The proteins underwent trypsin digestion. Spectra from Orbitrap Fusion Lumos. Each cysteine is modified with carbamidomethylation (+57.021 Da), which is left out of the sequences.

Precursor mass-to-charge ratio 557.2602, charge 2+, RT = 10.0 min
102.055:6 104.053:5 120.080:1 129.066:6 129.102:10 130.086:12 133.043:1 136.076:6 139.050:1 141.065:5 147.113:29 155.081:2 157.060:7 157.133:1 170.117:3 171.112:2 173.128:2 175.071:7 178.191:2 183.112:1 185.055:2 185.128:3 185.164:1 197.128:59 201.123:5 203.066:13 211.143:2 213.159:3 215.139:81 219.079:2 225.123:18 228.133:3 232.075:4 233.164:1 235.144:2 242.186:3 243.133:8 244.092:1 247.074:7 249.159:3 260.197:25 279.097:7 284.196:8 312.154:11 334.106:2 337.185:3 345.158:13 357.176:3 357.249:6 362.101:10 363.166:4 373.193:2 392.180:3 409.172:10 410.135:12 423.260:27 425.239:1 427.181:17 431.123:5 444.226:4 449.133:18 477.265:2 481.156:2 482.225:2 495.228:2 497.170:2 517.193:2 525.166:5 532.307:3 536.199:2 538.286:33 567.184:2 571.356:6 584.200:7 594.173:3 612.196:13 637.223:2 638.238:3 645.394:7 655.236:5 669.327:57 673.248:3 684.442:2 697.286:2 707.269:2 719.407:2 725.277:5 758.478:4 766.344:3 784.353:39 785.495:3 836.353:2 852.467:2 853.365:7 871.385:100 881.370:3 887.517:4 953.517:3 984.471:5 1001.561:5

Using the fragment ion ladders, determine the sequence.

Charge 2+ and m/z 557.2602 put the neutral mass of the precursor at 1112.506 Da.

Take water plus a proton (19.018) as the start and read the y series from the C-terminus:
y1 147.113: +128.095 = K
y2 260.197: +113.084 = L/I
y3 423.260: +163.063 = Y
y4 538.286: +115.026 = D
y5 669.327: +131.041 = M
y6 784.353: +115.026 = D
y7 871.385: +87.032 = S
y8 984.471: +113.086 = L/I
Remainder from the last y ion to MH+: 129.04 = E

For the matched peptide, ELSDMDYLK, the calculated mass is 1112.506 Da. Telling L from I takes more than these masses.

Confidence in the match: 99%
Labelled peaks:
ion	m/z
y1	147.113
y2	260.197
y3	423.260
y4	538.286
y5	669.327
y6	784.353
y7	871.385
y8	984.471
b2	243.133
y1-H2O	129.102
y1-NH3	130.086
y2-H2O	242.186
y6-H2O	766.344
b2-H2O	225.123
b3-H2O	312.154
b4-H2O	427.181
b6-H2O	673.248
a1	102.055
a2	215.139
int LS-CO	173.128
int SD-CO	175.071
int LS-H2O	183.112
int SD-H2O	185.055
int LS	201.123
int SD	203.066
int DM-CO	219.079
int DM	247.074
int DY	279.097
int SDM	334.106
int DMD	362.101
int DYL	392.180
int MDY	410.135
int SDMD	449.133
int DMDY	525.166
M immonium	104.053
Y immonium	136.076